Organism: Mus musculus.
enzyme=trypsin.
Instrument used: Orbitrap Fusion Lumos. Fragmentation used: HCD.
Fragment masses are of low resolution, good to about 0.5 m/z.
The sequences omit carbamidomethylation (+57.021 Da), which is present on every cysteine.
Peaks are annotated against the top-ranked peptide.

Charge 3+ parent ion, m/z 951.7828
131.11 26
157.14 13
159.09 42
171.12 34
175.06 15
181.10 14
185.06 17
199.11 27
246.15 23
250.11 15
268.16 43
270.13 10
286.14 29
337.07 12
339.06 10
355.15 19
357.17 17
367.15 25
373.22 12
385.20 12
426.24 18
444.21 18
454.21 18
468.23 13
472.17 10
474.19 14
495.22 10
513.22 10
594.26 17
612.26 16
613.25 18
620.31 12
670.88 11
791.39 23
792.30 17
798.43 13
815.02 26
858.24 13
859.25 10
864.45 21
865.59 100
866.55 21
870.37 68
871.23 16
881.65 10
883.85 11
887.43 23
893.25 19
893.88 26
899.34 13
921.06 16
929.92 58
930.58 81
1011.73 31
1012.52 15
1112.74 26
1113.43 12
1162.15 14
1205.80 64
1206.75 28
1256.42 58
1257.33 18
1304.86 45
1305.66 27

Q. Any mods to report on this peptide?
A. No, none to report.

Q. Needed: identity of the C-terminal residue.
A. Arginine (R)

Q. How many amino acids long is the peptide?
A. Length: 25 residues.

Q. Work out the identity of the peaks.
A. 131.11 is a2, 157.14 is y1-H2O, 159.09 is b2, 175.06 is y1, 246.15 is b3, 426.24 is b5-H2O, 444.21 is b5, 513.22 is b6-H2O, 612.26 is b7-H2O, 613.25 is b12 2+, 620.31 is y10 2+ or y15 3+, 670.88 is y11 2+, 791.39 is y7, 815.02 is y13 2+, 865.59 is y14 2+, 870.37 is y22 3+, 899.34 is y23 3+, 929.92 is y15 2+, 1011.73 is y16 2+, 1112.74 is y18 2+, 1162.15 is y19 2+, 1205.80 is y20 2+, 1256.42 is y21 2+, 1304.86 is y22 2+

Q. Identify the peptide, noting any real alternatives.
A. {"SASPTSVTTYETCQTYERPIAFTSR": "very high, 99%"}

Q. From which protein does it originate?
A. Signal peptide, CUB and EGF-like domain-containing protein 1 (Scube1, Q6NZL8), residues 890 to 914.

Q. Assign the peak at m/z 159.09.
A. mz=159.09; ion=b2; description=the first 2 residues (SA), charge 1+

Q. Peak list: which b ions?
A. b2, b3, b5 and b12.

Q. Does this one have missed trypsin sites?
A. No, none.